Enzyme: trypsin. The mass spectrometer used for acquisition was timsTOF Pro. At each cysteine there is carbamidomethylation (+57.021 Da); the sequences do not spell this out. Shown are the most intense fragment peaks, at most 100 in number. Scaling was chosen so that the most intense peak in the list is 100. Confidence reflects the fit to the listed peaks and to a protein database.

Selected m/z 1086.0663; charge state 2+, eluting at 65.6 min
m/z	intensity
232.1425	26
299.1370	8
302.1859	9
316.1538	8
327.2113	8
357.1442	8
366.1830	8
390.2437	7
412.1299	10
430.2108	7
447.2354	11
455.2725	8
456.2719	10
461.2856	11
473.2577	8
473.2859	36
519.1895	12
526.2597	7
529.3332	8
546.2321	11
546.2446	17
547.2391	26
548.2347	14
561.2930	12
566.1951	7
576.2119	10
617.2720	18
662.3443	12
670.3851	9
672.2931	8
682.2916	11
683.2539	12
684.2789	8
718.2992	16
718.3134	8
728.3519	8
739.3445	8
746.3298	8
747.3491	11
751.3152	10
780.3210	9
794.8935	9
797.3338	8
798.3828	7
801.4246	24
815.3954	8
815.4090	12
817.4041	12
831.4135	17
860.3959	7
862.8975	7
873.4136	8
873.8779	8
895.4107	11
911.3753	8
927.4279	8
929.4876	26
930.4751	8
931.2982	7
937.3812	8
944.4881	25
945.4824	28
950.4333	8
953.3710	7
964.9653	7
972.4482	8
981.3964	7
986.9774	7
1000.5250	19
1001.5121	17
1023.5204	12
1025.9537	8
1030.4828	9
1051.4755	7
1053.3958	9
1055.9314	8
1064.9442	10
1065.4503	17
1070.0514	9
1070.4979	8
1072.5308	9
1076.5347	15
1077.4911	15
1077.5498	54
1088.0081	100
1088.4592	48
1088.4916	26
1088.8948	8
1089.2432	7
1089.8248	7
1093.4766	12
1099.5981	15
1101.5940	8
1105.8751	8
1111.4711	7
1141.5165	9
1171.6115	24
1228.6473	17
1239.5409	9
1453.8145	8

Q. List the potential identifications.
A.
1. KAACDATLLQVAQNVDQIGR (0.99)

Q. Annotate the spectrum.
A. y2 (232.1425); y4-H2O (455.2725); y4 (473.2859); b5 (546.2321); b6 (617.2720); y12-NH3++ (662.3443); b7 (718.3134); y7 (801.4246); b8 (831.4135); y8 (929.4876); b9 (944.4881); y9 (1000.5250); b10 (1072.5308); parent-NH3++ (1077.5498); y10 (1099.5981); b11 (1171.6115); y13 (1453.8145)